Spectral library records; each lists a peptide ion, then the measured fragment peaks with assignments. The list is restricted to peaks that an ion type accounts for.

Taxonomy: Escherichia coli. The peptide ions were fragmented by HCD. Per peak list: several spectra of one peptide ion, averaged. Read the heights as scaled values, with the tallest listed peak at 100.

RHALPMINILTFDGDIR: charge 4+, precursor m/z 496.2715
288.204	100 "y2"
823.396	61 "y7"
478.291	61 "b4"
706.384	49 "b6"
467.260	43 "b8²⁺"
933.511	41 "b8"
460.253	32 "y4"
575.279	31 "y5"
722.348	28 "y6"
365.207	26 "b3"
217.135	23 "int(MI-CO)"
175.120	22 "y1"
819.467	21 "b7"
456.229	20 "int(PMIN)"
353.695	18 "b6²⁺"
450.294	17 "a4"
288.174	15 "b5²⁺"
410.239	14 "b7²⁺"
183.150	13 "int(LP-CO)"
245.130	13 "int(MI)"
229.100	12 "int(PM)"
523.801	11 "b9²⁺"
211.145	9 "int(LP)"
201.106	9 "int(PM-CO)"
294.168	8 "b2"
215.139	7 "int(LT)"
678.389	6 "a6"
Reliability: secure

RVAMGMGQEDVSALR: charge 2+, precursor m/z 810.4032
801.896	100 "precursor-NH3²⁺"
545.341	65 "y5"
175.119	60 "y1"
1075.467	58 "b10"
801.404	32 "precursor-H2O²⁺"
1445.691	18 "b14"
1463.701	11 "y14"
1332.602	10 "b13"
271.177	10 "y2-NH3"
157.109	10 "y1-H2O"
1058.448	9 "b10-NH3"
1417.695	9 "a14"
960.443	9 "b9"
660.369	9 "y6"
1162.556	9 "y11"
158.092	8 "y1-NH3"
1364.633	7 "y13"
112.087	7 "imm R-NH3"
Reliability: secure

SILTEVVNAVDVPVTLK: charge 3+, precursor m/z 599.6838
173.129	100 "a2"
771.463	79 "y7"
557.367	79 "y5"
201.124	48 "b2"
870.531	29 "y8"
129.103	28 "y1-H2O"
656.439	25 "y6"
361.245	20 "y3"
1055.612	18 "y10"
147.113	16 "y1"
298.177	15 "int(PVT)"
625.359	14 "b6-H2O"
231.097	13 "int(TE)"
526.289	13 "b5-H2O"
326.171	13 "int(LTE-H2O)"
330.166	13 "int(TEV)"
941.569	12 "y9"
643.369	12 "b6"
927.516	11 "b9"
229.118	11 "int(EV)"
344.183	10 "int(LTE)"
443.251	10 "int(LTEV)"
214.119	9 "int(VN)"
280.166	9 "int(PVT-H2O)"
130.086	9 "y1-NH3"
260.197	9 "y2"
186.088	8 "int(NA)"
Reliability: secure

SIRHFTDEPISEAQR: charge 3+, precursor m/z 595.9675
590.290	100 "y5"
800.427	60 "y7"
429.218	56 "b7²⁺"
857.428	33 "b7"
703.374	32 "y6"
986.470	30 "b8"
183.150	26 "int(PI-CO)"
493.739	24 "b8²⁺"
494.284	22 "b4"
175.119	22 "y1"
374.215	17 "y3"
173.129	17 "a2"
400.717	15 "y7²⁺"
420.212	13 "b7-H2O²⁺"
503.258	12 "y4"
357.225	11 "b3"
641.352	10 "b5"
929.469	8 "y8"
958.475	8 "a8"
1044.497	7 "y9"
371.704	7 "b6²⁺"
484.733	7 "b8-H2O²⁺"
211.144	7 "int(PI)"
321.180	7 "b5²⁺"
911.458	6 "y8-H2O"
362.698	6 "b6-H2O²⁺"
742.400	6 "b6"
227.103	6 "int(EP)"
201.124	5 "b2"
342.130	5 "int(DEP)"
Reliability: secure